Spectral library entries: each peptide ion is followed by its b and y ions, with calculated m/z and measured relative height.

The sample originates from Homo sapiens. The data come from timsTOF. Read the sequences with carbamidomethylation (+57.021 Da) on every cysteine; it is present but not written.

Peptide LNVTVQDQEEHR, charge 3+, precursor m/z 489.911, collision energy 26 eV
```
(228.134, 100) [b2]
(312.178, 33) [y2]
(428.250, 28) [b4]
(441.220, 74) [y3]
(471.207, 74) [y7^2+]
(520.741, 88) [y8^2+]
(527.319, 28) [b5]
(570.263, 40) [y4]
(571.265, 75) [y9^2+]
(620.799, 63) [y10^2+]
(677.821, 74) [y11^2+]
(698.322, 24) [y5]
(813.349, 66) [y6]
(941.407, 66) [y7]
(1040.476, 57) [y8]
(1141.523, 47) [y9]
```

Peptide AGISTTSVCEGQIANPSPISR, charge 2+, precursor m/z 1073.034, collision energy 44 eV
```
(656.373, 100) [y6]
(770.416, 76) [y7]
(877.408, 39) [b9]
(954.537, 55) [y9]
(1082.595, 35) [y10]
(1139.617, 37) [y11]
(1304.615, 46) [b13]
(1614.790, 52) [y15]
```

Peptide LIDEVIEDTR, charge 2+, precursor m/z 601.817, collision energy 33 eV
```
(227.175, 39) [b2]
(391.194, 47) [y3]
(471.245, 39) [b4]
(520.236, 34) [y4]
(570.313, 96) [b5]
(633.320, 100) [y5]
(732.389, 67) [y6]
(861.431, 90) [y7]
(976.458, 40) [y8]
(1089.542, 63) [y9]
```

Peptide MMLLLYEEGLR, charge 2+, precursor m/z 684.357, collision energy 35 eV
```
(263.088, 54) [b2]
(345.224, 34) [y3]
(376.172, 54) [b3]
(474.267, 19) [y4]
(489.256, 31) [b4]
(602.340, 37) [b5]
(603.310, 49) [y5]
(766.373, 100) [y6]
(879.457, 86) [y7]
(992.541, 58) [y8]
(1105.625, 45) [y9]
(1236.666, 33) [y10]
```